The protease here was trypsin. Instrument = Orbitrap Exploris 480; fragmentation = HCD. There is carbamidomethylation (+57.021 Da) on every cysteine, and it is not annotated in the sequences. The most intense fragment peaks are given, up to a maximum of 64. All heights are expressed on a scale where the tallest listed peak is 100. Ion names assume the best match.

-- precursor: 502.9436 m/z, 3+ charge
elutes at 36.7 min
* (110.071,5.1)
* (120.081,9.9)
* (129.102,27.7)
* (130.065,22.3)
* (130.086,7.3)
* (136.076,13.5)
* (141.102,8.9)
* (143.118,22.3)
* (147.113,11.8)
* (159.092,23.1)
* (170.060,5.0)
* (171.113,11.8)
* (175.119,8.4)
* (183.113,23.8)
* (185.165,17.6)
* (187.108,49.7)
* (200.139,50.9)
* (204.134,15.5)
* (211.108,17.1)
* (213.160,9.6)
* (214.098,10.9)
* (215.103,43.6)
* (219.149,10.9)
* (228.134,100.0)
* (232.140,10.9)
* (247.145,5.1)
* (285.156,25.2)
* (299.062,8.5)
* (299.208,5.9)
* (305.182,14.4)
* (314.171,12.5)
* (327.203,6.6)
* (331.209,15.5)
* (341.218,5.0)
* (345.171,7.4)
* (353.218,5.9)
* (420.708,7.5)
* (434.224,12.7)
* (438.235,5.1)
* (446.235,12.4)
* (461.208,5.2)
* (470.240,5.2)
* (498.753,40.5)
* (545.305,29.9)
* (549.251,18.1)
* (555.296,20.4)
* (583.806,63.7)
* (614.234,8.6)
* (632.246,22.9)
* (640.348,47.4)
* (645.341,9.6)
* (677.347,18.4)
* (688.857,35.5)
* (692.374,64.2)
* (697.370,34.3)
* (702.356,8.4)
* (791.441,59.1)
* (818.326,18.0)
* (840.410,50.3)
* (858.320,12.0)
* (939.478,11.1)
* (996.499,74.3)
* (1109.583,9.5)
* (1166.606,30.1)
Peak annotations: {"y1-H2O": 129.102, "y1-NH3": 130.086, "imm(Y)": 136.076, "int LG-CO": 143.118, "y1": 147.113, "int LG": 171.113, "y2-NH3": 187.108, "a2": 200.139, "y2": 204.134, "b2-NH3": 211.108, "b2": 228.134, "int NLG": 285.156, "y3": 305.182, "int GIGV": 327.203, "b3": 341.218, "y7++": 420.708, "y4": 434.224, "y8++": 470.240, "y9++": 498.753, "y5": 549.251, "y10++": 555.296, "y11++": 583.806, "y12++": 640.348, "y6": 677.347, "y13-NH3++": 688.857, "y13++": 697.370, "y7": 840.410, "y8": 939.478, "y9": 996.499, "y10": 1109.583, "y11": 1166.606}
Sequences that fit: {"INLGIGVYKDETGK": "99%"}
Error: +0.0 ppm | Share of listed intensity explained: 62% | Backbone bonds with an ion: 13 of 13 | Observed mass: 1505.809 Da | Order not shown by the fragments: none